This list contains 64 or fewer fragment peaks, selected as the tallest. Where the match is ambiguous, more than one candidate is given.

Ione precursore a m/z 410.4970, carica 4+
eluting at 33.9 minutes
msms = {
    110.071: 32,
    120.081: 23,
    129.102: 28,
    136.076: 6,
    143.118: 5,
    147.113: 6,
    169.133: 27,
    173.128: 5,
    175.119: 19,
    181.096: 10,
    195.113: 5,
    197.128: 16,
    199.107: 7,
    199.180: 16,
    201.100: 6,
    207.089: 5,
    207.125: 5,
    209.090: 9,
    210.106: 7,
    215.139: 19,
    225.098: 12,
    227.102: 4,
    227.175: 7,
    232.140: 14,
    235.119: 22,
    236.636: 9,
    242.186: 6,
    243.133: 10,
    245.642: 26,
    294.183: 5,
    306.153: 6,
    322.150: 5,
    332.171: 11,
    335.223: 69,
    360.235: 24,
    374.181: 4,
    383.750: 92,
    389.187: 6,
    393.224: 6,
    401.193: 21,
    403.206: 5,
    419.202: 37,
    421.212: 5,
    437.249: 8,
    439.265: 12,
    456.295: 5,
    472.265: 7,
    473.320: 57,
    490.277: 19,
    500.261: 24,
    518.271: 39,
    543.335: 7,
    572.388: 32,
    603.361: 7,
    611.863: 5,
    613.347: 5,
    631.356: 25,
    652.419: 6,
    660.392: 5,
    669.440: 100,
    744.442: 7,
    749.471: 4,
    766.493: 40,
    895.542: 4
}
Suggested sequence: PPHSVILEPPVLKGR
Match confidence: high
Chemical formula: C76H127N21O19
Calculated mass: 1637.9617 Da
Error: -1.7 ppm
Explained intensity: 84%
Assigned peaks: 110.071 (imm(H)), 169.133 (internal PV-CO), 175.119 (y1), 195.113 (b2), 197.128 (internal PV), 199.107 (internal EP-CO), 199.180 (internal IL-CO), 201.100 (b4-H2O^2), 207.089 (internal HS-H2O), 207.125 (internal PH-CO), 209.090 (internal EP-H2O), 210.106 (b4^2), 215.139 (internal LE-CO), 225.098 (internal HS), 227.102 (internal EP), 227.175 (internal IL), 232.140 (y2), 235.119 (internal PH), 242.186 (internal LK), 243.133 (internal LE), 294.183 (internal PPV), 322.150 (internal PHS), 332.171 (b3), 335.223 (y6^2), 360.235 (y3), 383.750 (y7^2), 401.193 (b4-H2O), 419.202 (b4), 437.249 (b8^2), 439.265 (y8-H2O^2), 456.295 (y4-NH3), 473.320 (y4), 490.277 (a5), 500.261 (b5-H2O), 518.271 (b5), 572.388 (y5), 603.361 (a6), 613.347 (b6-H2O), 631.356 (b6), 652.419 (y6-NH3), 669.440 (y6), 744.442 (b7), 749.471 (y7-NH3), 766.493 (y7), 895.542 (y8)

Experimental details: Recorded for this sample: run type: standard. Method used for fragmentation: HCD. Origin: chemical peptide synthesis.